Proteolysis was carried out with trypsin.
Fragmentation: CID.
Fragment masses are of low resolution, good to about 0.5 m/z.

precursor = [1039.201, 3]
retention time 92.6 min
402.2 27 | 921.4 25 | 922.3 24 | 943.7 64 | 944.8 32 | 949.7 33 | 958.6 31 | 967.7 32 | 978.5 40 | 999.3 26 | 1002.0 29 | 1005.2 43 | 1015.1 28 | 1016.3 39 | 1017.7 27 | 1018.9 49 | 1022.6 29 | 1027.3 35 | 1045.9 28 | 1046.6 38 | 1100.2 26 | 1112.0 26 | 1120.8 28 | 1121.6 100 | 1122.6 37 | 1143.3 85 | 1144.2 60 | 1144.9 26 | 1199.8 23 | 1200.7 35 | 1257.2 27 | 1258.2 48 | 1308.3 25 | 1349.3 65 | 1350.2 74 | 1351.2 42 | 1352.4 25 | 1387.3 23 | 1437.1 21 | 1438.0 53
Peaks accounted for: 921.4 y16^2 | 978.5 y17^2 | 1257.2 y22^2 | 1437.1 y26^2 | 958.6 y26^3 | 1143.3 y20^2 or b21^2 | 1199.8 y21^2 or b22^2
Ranking:
1) LEGDSTDLSDQIAE(cam)LQAQIAELKMQLAK	15%
2) LEGDSTDLSDQIAELQAQIAELKM(cam)QLAK	5%
3) LEGDSTDLSDQIAELQAQIAE(cam)LKMQLAK	5%